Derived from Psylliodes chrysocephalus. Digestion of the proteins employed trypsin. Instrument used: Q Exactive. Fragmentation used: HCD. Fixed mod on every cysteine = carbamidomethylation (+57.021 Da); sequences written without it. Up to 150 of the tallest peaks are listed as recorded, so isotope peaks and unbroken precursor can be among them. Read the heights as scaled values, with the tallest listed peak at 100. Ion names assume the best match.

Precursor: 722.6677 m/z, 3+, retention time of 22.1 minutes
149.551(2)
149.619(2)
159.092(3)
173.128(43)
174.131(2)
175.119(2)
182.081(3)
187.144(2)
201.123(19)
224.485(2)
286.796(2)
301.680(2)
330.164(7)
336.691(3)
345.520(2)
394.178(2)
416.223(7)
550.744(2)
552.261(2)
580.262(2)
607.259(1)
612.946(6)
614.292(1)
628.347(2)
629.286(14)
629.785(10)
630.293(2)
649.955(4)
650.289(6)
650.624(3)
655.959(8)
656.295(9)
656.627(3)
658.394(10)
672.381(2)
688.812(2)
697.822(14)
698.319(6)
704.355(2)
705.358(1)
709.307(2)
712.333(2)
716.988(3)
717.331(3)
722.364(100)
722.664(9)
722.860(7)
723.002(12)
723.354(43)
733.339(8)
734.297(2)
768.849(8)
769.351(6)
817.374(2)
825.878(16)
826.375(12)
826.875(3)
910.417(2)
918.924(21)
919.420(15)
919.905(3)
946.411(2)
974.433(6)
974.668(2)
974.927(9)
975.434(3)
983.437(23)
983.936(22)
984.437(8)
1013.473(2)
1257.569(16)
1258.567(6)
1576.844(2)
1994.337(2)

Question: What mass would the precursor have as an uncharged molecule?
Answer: First m/z − 1.00728, then × 3: 2164.981 Da.

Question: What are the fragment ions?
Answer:
mz,ion
159.09,W immonium
173.13,a2
174.13,a2 M+1
175.12,y1
201.12,b2
330.16,b3
336.69,y7^2
416.22,y4
612.95,y17^3
629.29,y12^2
629.79,y12^2 M+1
655.96,y18^3
656.30,y18^3 M+1
656.63,y18^3 M+2
672.38,y7
688.81,y13-H2O^2
697.82,y13^2
698.32,y13^2 M+1
716.99,precursor-NH3^3
722.66,precursor^3
723.00,precursor^3 M+1
733.34,y14^2
768.85,y15^2
769.35,y15^2 M+1
817.37,y16-NH3^2
825.88,y16^2
826.38,y16^2 M+1
826.88,y16^2 M+2
910.42,y17-NH3^2
918.92,y17^2
919.42,y17^2 M+1
974.43,y18-H2O^2
974.93,y18-NH3^2
975.43,y18-NH3^2 M+1
983.44,y18^2
983.94,y18^2 M+1
984.44,y18^2 M+2
1013.47,y10-H2O
1257.57,y12
1258.57,y12 M+1

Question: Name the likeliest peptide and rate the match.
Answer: SLEWNAAHPEEDDAGKGSPR
P(correct): 99%